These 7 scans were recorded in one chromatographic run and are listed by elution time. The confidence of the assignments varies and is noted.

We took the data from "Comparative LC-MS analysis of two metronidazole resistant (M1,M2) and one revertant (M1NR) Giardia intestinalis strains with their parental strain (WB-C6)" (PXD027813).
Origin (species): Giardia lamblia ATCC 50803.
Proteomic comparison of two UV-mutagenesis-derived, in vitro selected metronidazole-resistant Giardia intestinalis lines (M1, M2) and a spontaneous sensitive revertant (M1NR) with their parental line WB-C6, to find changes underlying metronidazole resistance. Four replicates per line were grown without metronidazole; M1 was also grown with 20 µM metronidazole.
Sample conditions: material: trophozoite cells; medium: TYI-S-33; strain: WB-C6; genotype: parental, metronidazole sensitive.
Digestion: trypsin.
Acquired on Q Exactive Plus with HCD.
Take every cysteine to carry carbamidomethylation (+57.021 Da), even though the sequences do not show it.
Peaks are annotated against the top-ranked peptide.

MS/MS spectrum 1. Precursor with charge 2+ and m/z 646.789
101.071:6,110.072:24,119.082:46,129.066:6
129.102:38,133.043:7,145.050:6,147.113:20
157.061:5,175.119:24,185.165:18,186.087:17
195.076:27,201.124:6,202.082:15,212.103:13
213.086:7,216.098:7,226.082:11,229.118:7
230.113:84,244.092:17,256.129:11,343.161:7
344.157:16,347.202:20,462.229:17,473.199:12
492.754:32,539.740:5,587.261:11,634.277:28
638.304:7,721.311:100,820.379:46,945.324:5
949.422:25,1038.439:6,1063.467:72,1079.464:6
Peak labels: 175.119 y(1), 347.202 y(3), 462.229 y(4), 634.277 y(6), 721.311 y(7), 820.379 y(8), 949.422 y(9), 1063.467 y(10), 230.113 b(2), 344.157 b(3), 473.199 b(4), 587.261 y(11)-H2O++, 212.103 b(2)-H2O, 213.086 b(2)-NH3, 201.124 internal EV-CO, 216.098 internal NE-CO, 226.082 internal NE-H2O, 229.118 internal EV, 244.092 internal NE, 343.161 internal NEV, 101.071 Q immonium
Proposed sequence: TQNEVSGDDATR
Est. probability: 99%
Elemental formula: C49H81N17O24

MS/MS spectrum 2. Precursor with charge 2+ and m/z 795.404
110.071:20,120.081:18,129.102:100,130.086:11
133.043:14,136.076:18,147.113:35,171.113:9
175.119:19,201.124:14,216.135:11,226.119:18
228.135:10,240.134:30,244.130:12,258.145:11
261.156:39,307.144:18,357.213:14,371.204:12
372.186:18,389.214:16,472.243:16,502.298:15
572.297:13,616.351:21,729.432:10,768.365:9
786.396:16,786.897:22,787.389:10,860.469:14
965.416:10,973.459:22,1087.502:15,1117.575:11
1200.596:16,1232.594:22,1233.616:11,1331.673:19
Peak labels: 147.113 y(1), 261.156 y(2), 1087.502 b(9), 1200.596 b(10), 129.102 y(1)-H2O, 130.086 y(1)-NH3, 244.130 y(2)-NH3, 372.186 y(3)-H2O, 133.043 a(1), 786.396 precursor-H2O++, 786.897 precursor-NH3++
Proposed sequence: CVERSDIVQLENK
Est. probability: 75%

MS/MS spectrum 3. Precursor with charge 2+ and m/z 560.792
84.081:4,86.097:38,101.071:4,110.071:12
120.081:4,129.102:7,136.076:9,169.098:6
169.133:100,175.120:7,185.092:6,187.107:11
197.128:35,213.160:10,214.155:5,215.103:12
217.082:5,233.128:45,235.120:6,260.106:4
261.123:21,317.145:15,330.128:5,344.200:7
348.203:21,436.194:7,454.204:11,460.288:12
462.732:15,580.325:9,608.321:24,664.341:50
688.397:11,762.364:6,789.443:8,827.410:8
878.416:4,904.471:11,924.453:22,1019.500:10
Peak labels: 175.120 y(1), 460.288 y(4), 688.397 y(6), 789.443 y(7), 904.471 y(8), 1019.500 y(9), 215.103 b(2), 330.128 b(3), 187.107 a(2), 86.097 L/I immonium
Proposed sequence: VDDTEVTALR isolated at M+2
Est. probability: 99%
Elemental formula: C46H79N13O19

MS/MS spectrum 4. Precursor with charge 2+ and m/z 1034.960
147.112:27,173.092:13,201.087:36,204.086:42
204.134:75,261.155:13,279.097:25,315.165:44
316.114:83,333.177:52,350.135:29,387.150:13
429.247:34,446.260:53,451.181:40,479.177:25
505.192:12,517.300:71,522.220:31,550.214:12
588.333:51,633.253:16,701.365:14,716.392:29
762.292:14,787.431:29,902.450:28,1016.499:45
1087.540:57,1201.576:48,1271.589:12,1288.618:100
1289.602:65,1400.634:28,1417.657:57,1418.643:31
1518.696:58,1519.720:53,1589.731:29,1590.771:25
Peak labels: 147.112 y(1), 204.134 y(2), 333.177 y(3), 446.260 y(4), 517.300 y(5), 588.333 y(6), 716.392 y(7), 787.431 y(8), 902.450 y(9), 1016.499 y(10), 1087.540 y(11), 1201.576 y(12), 1288.618 y(13), 1417.657 y(14), 1518.696 y(15), 1589.731 y(16), 201.087 b(2), 316.114 b(3), 479.177 b(4), 550.214 b(5), 315.165 y(3)-H2O, 1271.589 y(13)-NH3, 1400.634 y(14)-NH3, 633.253 b(6)-H2O, 762.292 b(7)-H2O, 173.092 a(2), 451.181 a(4), 522.220 a(5), 279.097 internal DY, 350.135 internal DYA
Proposed sequence: AEDYATESNANDAQAALEGK isolated at M+1
Est. probability: 99%
Elemental formula: C84H130N24O37

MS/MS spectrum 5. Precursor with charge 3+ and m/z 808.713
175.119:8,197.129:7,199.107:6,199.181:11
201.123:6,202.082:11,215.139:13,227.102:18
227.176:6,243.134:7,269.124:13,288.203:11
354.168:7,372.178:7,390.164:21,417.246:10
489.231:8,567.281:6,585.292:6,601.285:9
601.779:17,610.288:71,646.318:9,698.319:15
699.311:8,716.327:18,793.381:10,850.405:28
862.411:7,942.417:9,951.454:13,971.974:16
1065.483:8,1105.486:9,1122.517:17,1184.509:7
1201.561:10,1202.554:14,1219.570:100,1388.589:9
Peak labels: 175.119 y(1), 288.203 y(2), 417.246 y(3), 646.318 y(5), 793.381 y(6), 850.405 y(7), 951.454 y(8), 1065.483 y(9), 1122.517 y(10), 1219.570 y(11), 610.288 y(11)++, 243.134 b(2), 372.178 b(3), 585.292 b(5), 716.327 b(6), 942.417 b(8), 1105.486 b(9), 1201.561 y(11)-H2O, 1202.554 y(11)-NH3, 601.285 y(11)-H2O++, 601.779 y(11)-NH3++, 354.168 b(3)-H2O, 567.281 b(5)-H2O, 698.319 b(6)-H2O, 215.139 a(2), 197.129 internal VP, 199.107 internal PE-CO, 227.102 internal PE, 269.124 internal PGN, 390.164 internal PEY, 489.231 internal PEYV
Proposed sequence: EIEVNMPEYVPGNTGFNDELR isolated at M+1
Est. probability: 99%
Elemental formula: C105H159N27O37S

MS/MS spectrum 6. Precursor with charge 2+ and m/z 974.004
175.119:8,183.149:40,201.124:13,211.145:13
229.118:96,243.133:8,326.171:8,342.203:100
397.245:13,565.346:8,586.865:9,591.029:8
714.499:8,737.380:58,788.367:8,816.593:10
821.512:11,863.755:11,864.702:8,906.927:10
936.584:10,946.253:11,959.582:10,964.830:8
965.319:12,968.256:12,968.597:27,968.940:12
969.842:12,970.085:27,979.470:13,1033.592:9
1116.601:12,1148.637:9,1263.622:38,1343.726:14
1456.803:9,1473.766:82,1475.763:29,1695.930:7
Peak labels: 979.470 y(9), 1263.622 y(12), 1473.766 y(14), 737.380 y(14)++, 229.118 b(2), 342.203 b(3), 201.124 a(2), 183.149 internal PL-CO, 211.145 internal PL, 243.133 internal EL
Proposed sequence: VELMPLGNLDAELTATMK isolated at M+1
Est. probability: 90%
Elemental formula: C84H144N20O28S2

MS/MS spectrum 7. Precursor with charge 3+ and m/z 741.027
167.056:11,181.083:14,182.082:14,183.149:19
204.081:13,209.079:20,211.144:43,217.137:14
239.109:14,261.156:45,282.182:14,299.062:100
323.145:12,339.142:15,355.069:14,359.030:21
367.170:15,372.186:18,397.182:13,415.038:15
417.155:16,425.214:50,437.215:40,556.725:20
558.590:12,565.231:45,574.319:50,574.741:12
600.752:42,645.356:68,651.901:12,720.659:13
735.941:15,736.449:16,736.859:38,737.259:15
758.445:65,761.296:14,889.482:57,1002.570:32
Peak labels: 261.156 y(2), 574.319 y(5), 645.356 y(6), 758.445 y(7), 889.482 y(8), 1002.570 y(9), 417.155 b(4), 761.296 b(7), 372.186 y(3)-H2O, 204.081 a(2)
Proposed sequence: CAGQTNEN[+0.9840]GLTALMIAALENK isolated at M+1
Est. probability: 85%
Elemental formula: C91H154N26O34S2